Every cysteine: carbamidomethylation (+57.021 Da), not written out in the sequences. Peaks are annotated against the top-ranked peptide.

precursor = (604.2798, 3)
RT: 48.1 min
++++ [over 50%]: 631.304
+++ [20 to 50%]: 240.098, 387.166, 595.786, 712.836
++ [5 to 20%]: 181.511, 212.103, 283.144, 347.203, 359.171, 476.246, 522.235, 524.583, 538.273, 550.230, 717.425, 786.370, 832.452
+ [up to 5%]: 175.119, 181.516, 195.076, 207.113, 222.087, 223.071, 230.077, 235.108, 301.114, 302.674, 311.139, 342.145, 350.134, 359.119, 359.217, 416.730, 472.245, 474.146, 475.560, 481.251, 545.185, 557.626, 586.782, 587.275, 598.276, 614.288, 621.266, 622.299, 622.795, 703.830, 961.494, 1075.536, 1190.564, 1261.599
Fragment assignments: 175.119 = y1 | 347.203 = y3 | 476.246 = y4 | 302.674 = y5²⁺ | 717.425 = y6 | 359.217 = y6²⁺ | 832.452 = y7 | 416.730 = y7²⁺ | 961.494 = y8 | 481.251 = y8²⁺ | 1075.536 = y9 | 538.273 = y9²⁺ | 1190.564 = y10 | 595.786 = y10²⁺ | 1261.599 = y11 | 631.304 = y11²⁺ | 712.836 = y12²⁺ | 475.560 = y12³⁺ | 786.370 = y13²⁺ | 524.583 = y13³⁺ | 240.098 = b2 | 387.166 = b3 | 550.230 = b4 | 621.266 = b5 | 472.245 = y8-H2O²⁺ | 586.782 = y10-H2O²⁺ | 587.275 = y10-NH3²⁺ | 622.299 = y11-H2O²⁺ | 622.795 = y11-NH3²⁺ | 703.830 = y12-H2O²⁺ | 222.087 = b2-H2O | 223.071 = b2-NH3 | 212.103 = a2 | 359.171 = a3 | 522.235 = a4 | 598.276 = prec-H2O³⁺ | 207.113 = int. YA-CO | 230.077 = int. DN | 235.108 = int. YA | 283.144 = int. FY-CO | 301.114 = int. ADN | 311.139 = int. FY | 350.134 = int. YAD | 359.119 = int. DNE | 474.146 = int. DNED
Suggested sequence: [-17.0265]-QQFYADNEDIKEATR (0.99)
Molecular formula: C78H115N21O29
Calculated mass: 1809.8170 Da
Mass error: +0.3 ppm
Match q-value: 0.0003
Measured neutral mass: 1809.818 Da

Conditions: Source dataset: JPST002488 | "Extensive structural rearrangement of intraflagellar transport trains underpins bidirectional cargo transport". Sample source (organism): Chlamydomonas reinhardtii. Recorded for this sample: strain: CC-4422 (dhc1b-3, mt+); genotype: dhc1b-3 temperature-sensitive dynein-2 heavy chain mutant; material: cilia; treatment: 34 °C for 10 hours, in situ DSSO cross-linking; medium: Tris-acetate-phosphate (TAP); extract: DSSO cross-linked peptides, size exclusion chromatography fraction; fraction: SEC B12. Protease for the digest: trypsin. Run on Orbitrap Eclipse.